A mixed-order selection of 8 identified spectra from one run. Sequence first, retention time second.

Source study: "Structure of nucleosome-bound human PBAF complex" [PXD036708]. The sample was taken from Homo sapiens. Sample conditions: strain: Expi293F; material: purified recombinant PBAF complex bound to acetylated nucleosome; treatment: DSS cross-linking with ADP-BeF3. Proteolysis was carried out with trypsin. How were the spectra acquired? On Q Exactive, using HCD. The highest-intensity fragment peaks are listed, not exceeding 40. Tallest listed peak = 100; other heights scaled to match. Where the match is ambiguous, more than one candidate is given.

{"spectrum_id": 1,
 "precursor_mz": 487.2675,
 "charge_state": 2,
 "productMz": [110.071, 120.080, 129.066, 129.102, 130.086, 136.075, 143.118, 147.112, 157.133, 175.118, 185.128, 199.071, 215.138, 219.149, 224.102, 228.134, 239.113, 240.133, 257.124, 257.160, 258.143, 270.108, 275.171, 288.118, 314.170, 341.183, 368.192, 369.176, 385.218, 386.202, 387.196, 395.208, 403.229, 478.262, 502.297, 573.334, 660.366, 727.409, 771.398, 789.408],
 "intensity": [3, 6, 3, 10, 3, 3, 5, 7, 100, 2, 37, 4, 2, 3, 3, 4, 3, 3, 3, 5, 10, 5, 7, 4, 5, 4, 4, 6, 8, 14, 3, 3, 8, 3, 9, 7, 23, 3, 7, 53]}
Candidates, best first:
1) AIESGILDR (0.99)
Ions assigned: 157.13 -> a2; 175.12 -> y1; 185.13 -> b2; 240.13 -> internal-SGI-H2O; 258.14 -> internal-SGI; 314.17 -> b3; 385.22 -> y3-H2O; 386.20 -> y3-NH3; 395.21 -> y7^2+; 403.23 -> y3; 478.26 -> prec-H2O^2+; 573.33 -> y5; 660.37 -> y6; 771.40 -> y7-H2O; 789.41 -> y7
Recorded at 26.9 min

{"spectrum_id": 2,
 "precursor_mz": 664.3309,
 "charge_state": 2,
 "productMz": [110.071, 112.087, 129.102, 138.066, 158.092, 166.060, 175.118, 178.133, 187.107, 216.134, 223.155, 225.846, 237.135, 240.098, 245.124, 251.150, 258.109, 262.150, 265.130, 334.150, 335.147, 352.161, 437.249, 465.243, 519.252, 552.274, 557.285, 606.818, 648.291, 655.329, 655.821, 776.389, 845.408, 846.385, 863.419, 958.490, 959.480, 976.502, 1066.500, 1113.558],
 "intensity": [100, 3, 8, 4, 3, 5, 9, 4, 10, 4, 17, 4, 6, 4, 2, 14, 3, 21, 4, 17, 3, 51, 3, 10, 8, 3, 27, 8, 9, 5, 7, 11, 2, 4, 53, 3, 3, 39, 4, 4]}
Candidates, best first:
1) DVHLSKEQESR (0.99)
Ions assigned: 110.07 -> Imm-H; 112.09 -> Imm-R-NH3; 158.09 -> y1-NH3; 175.12 -> y1; 187.11 -> a2; 216.13 -> internal-SK; 223.16 -> internal-HL-CO; 237.14 -> internal-VH; 240.10 -> internal-EQ-H2O; 245.12 -> y2-NH3; 251.15 -> internal-HL; 258.11 -> internal-EQ; 262.15 -> y2; 334.15 -> b3-H2O; 352.16 -> b3; 437.25 -> a4; 465.24 -> b4; 519.25 -> y4; 552.27 -> b5; 557.29 -> y9^2+; 606.82 -> y10^2+; 648.29 -> y5; 655.33 -> prec-H2O^2+; 655.82 -> prec-NH3^2+; 776.39 -> y6; 845.41 -> y7-H2O; 846.39 -> y7-NH3; 863.42 -> y7; 958.49 -> y8-H2O; 959.48 -> y8-NH3; 976.50 -> y8; 1113.56 -> y9
Recorded at 11.2 min

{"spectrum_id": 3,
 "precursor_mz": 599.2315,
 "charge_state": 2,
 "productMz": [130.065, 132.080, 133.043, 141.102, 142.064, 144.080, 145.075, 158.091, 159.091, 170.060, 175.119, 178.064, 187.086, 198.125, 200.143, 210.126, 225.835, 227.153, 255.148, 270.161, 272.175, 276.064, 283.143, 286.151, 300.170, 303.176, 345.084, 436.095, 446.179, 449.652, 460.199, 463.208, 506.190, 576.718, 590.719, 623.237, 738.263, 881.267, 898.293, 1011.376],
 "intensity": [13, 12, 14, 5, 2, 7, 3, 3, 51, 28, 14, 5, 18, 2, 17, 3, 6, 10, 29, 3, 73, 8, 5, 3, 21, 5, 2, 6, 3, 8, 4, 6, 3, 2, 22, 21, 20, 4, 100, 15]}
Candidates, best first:
1) WIC(+57.02)DC(+57.02)C(+57.02)QR (0.99)
Ions assigned: 133.04 -> Imm-C(cam); 158.09 -> y1-NH3; 159.09 -> Imm-W; 175.12 -> y1; 272.18 -> a2; 276.06 -> internal-C(+57.02)D; 286.15 -> y2-NH3; 300.17 -> b2; 303.18 -> y2; 436.10 -> internal-C(+57.02)DC(+57.02); 446.18 -> y3-NH3; 449.65 -> y6^2+; 460.20 -> b3; 463.21 -> y3; 506.19 -> y7^2+; 590.72 -> prec-NH3^2+; 623.24 -> y4; 738.26 -> y5; 881.27 -> y6-NH3; 898.29 -> y6; 1011.38 -> y7
Recorded at 25.8 min

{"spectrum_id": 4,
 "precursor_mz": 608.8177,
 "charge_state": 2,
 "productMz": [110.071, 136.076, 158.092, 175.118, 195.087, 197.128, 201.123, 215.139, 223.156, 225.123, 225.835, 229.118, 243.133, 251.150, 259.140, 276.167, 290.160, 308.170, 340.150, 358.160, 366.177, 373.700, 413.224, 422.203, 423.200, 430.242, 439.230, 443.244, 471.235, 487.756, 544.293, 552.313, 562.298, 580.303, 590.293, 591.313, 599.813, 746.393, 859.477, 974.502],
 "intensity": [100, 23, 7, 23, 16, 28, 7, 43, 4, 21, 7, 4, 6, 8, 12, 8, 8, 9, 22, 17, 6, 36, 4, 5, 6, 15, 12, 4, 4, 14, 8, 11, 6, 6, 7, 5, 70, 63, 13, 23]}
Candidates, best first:
1) ELDLHGLYTR (0.99)
Ions assigned: 110.07 -> Imm-H; 136.08 -> Imm-Y; 158.09 -> y1-NH3; 175.12 -> y1; 195.09 -> internal-HG; 201.12 -> internal-LD-CO; 215.14 -> a2; 223.16 -> internal-LH-CO; 225.12 -> b2-H2O; 229.12 -> internal-LD; 243.13 -> b2; 251.15 -> internal-LH; 259.14 -> y2-NH3; 276.17 -> y2; 308.17 -> internal-LHG; 340.15 -> b3-H2O; 358.16 -> b3; 366.18 -> internal-DLH; 373.70 -> y6^2+; 422.20 -> y3-NH3; 423.20 -> internal-DLHG; 430.24 -> y7^2+; 439.23 -> y3; 471.24 -> b8^2+; 487.76 -> y8^2+; 544.29 -> y9^2+; 552.31 -> y4; 590.29 -> b5-H2O; 599.81 -> prec-H2O^2+; 746.39 -> y6; 859.48 -> y7; 974.50 -> y8
Recorded at 49.9 min

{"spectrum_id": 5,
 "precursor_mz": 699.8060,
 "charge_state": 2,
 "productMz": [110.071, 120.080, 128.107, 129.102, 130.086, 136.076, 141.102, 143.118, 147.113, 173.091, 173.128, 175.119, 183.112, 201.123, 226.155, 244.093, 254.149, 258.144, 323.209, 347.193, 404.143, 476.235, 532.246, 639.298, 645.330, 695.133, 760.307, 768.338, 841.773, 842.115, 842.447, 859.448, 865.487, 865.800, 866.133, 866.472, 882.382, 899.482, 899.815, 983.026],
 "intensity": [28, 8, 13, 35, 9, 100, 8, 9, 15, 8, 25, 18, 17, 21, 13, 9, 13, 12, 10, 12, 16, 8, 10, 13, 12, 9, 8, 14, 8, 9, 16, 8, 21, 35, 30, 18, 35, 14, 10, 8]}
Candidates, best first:
1) (-17.03)-QEYLNEYEAEK (0.99)
Ions assigned: 129.10 -> y1-H2O; 130.09 -> y1-NH3; 136.08 -> Imm-Y; 147.11 -> y1; 258.14 -> y2-H2O; 347.19 -> y3; 404.14 -> b3; 476.24 -> y4; 639.30 -> y5; 760.31 -> b6; 768.34 -> y6; 882.38 -> y7
Recorded at 58.0 min

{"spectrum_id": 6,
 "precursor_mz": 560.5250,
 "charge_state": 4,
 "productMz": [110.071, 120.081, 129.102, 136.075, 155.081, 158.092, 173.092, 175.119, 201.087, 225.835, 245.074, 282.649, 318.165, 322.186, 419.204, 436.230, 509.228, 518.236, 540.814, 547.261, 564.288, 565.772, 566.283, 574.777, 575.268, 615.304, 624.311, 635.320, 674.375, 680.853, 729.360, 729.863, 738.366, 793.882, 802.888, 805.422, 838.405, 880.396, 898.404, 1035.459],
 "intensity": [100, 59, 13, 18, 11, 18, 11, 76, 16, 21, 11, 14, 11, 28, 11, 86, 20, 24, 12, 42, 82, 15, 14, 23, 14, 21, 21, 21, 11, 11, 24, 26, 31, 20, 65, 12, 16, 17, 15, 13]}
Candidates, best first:
1) ENFEHIQHIVIDEAQNFR (0.99)
Ions assigned: 110.07 -> Imm-H; 120.08 -> Imm-F; 158.09 -> y1-NH3; 173.09 -> internal-EA-CO; 175.12 -> y1; 201.09 -> internal-EA; 245.07 -> internal-DE; 282.65 -> y4^2+; 318.17 -> y5^2+; 322.19 -> y2; 419.20 -> y3-NH3; 436.23 -> y3; 509.23 -> b8-H2O^2+; 518.24 -> b8^2+; 547.26 -> y4-NH3; 564.29 -> y4; 565.77 -> b9-H2O^2+; 574.78 -> b9^2+; 615.30 -> b10-H2O^2+; 624.31 -> b10^2+; 635.32 -> y5; 680.85 -> b11^2+; 729.36 -> b12-H2O^2+; 729.86 -> b12-H2O^2+ M+1; 738.37 -> b12^2+; 793.88 -> b13-H2O^2+; 802.89 -> b13^2+; 838.41 -> b14^2+; 880.40 -> b7-H2O; 898.40 -> b7; 1035.46 -> b8
Recorded at 69.7 min

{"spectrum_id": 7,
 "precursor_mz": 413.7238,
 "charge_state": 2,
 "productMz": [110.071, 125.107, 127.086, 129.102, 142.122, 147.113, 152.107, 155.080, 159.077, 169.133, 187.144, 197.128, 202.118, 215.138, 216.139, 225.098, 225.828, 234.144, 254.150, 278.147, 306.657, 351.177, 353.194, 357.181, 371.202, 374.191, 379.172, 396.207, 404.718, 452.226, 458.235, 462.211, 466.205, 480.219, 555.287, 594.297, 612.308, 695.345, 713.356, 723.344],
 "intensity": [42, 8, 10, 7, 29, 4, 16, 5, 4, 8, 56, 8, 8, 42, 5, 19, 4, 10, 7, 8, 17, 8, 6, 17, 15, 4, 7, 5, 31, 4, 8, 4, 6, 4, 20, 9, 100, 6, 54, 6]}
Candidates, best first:
1) LTGPSHSK (0.99)
Ions assigned: 110.07 -> Imm-H; 127.09 -> internal-GP-CO; 129.10 -> y1-H2O; 147.11 -> y1; 155.08 -> internal-GP; 159.08 -> internal-TG; 187.14 -> a2; 197.13 -> b2-H2O; 215.14 -> b2; 225.10 -> internal-SH; 234.14 -> y2; 254.15 -> b3-H2O; 278.15 -> y5^2+; 306.66 -> y6^2+; 353.19 -> y3-H2O; 357.18 -> y7^2+; 371.20 -> y3; 379.17 -> internal-GPSH; 404.72 -> prec-H2O^2+; 458.24 -> y4; 555.29 -> y5; 594.30 -> y6-H2O; 612.31 -> y6; 695.35 -> y7-H2O; 713.36 -> y7
Recorded at 5.0 min

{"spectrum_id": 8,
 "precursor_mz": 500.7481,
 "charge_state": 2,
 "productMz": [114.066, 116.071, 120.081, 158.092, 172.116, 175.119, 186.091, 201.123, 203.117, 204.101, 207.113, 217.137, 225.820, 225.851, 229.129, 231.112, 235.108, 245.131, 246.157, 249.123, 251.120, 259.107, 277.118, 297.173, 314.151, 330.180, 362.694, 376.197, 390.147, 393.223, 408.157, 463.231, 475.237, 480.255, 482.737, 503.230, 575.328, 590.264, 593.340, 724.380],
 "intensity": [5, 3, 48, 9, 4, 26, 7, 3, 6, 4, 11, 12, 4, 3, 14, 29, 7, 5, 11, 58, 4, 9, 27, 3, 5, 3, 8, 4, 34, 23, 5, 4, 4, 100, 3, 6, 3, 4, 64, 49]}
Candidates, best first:
1) EFMLSFAR (0.99)
Ions assigned: 120.08 -> Imm-F; 158.09 -> y1-NH3; 175.12 -> y1; 201.12 -> internal-LS; 207.11 -> internal-SF-CO; 217.14 -> internal-ML-CO; 229.13 -> y2-NH3; 235.11 -> internal-SF; 245.13 -> internal-ML; 246.16 -> y2; 249.12 -> a2; 259.11 -> b2-H2O; 277.12 -> b2; 297.17 -> y5^2+; 362.69 -> y6^2+; 376.20 -> y3-NH3; 390.15 -> b3-H2O; 393.22 -> y3; 408.16 -> b3; 463.23 -> y4-NH3; 480.26 -> y4; 503.23 -> b4-H2O; 575.33 -> y5-H2O; 590.26 -> b5-H2O; 593.34 -> y5; 724.38 -> y6
Recorded at 70.5 min